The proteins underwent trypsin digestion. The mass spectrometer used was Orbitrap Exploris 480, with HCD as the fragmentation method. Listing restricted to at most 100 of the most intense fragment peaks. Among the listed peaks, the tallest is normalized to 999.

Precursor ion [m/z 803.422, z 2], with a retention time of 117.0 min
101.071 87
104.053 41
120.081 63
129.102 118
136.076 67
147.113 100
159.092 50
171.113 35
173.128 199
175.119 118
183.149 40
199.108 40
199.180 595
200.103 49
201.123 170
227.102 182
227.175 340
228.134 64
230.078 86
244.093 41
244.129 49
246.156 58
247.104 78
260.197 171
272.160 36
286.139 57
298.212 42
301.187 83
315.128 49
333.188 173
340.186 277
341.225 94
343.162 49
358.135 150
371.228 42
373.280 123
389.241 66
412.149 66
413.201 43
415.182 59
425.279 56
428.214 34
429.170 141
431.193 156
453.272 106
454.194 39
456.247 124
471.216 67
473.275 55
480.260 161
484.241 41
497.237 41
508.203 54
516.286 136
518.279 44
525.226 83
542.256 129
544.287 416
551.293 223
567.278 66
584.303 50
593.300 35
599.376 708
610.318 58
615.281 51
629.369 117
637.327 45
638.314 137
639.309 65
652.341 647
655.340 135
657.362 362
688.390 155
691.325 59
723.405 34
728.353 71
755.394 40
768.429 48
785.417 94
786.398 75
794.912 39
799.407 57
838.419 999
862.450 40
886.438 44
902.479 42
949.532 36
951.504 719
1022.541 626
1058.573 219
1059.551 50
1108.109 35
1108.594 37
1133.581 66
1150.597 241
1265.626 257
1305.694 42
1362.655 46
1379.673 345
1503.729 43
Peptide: LLNDQALWTAFSAR
Estimated probability: 99%
Calculated monoisotopic mass: 1604.8311 Da | Bonds covered: 12 of 13
Peak identities: 838.419 (y7), 951.504 (y8), 652.341 (y6), 1022.541 (y9), 199.180 (a2), 1379.673 (y12), 227.175 (b2), 1265.626 (y11), 1150.597 (y10), 551.293 (y5), 333.188 (y3), 480.260 (y4), 358.135 (internal-NDQ), 429.170 (internal-NDQA), 638.314 (b6-NH3), 655.340 (b6), 456.247 (b4), 175.119 (y1), 101.071 (imm. Q), 230.078 (internal-ND), 1133.581 (y10-NH3), 567.278 (b5-NH3), 228.134 (internal-LN), 120.081 (imm. F), 246.156 (y2), 159.092 (imm. W), 584.303 (b5), 200.103 (internal-QA), 343.162 (internal-LND), 315.128 (internal-DQA), 768.429 (b7), 637.327 (b6-H2O), 244.093 (internal-DQ), 794.912 (precursor-NH3(2+)), 428.214 (internal-DQAL)
Probable co-eluting peptide: TVAPTVDAMIVPGSGLVKEQAEAEGLDKIFK, 4+, precursor 804.18. Ions: 147.113 (y1), 201.123 (b2), 272.160 (b3), 755.394 (b8), 886.438 (b9), 949.532 (y8)